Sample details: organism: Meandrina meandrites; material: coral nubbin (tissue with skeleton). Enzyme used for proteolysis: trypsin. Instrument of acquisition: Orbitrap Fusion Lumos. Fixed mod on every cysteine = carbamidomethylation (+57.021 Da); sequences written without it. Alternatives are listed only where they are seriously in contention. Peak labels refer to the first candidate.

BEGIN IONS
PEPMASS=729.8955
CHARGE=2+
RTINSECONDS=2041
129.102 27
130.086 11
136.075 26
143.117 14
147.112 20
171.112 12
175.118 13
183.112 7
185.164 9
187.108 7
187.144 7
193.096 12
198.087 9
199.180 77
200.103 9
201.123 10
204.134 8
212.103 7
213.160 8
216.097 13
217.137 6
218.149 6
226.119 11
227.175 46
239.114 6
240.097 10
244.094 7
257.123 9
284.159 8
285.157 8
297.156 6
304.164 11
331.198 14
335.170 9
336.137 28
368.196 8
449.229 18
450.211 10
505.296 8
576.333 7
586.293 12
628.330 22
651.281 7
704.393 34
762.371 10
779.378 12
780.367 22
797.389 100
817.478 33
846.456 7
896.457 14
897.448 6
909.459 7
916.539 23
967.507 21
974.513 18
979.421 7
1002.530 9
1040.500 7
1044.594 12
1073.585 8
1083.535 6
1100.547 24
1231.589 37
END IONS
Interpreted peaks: 704.39 y8, 817.48 y9, 129.10 y1-H2O, 916.54 y10, 147.11 y1, 1044.59 y11, 130.09 y1-NH3, 201.12 y2-NH3, 505.30 y5, 576.33 y6, 218.15 y2
Rank 1: ASQQQVLGAATSVAK (prob. 90%)
Mods: none | Formula: C61H107N19O22 | Matched intensity: 19% | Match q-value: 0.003 | Observed mass: 1457.776 Da | Specificity: one end was not made by the enzyme | Residues the ladder does not order: A1-Q4, G8-A9, T11-V13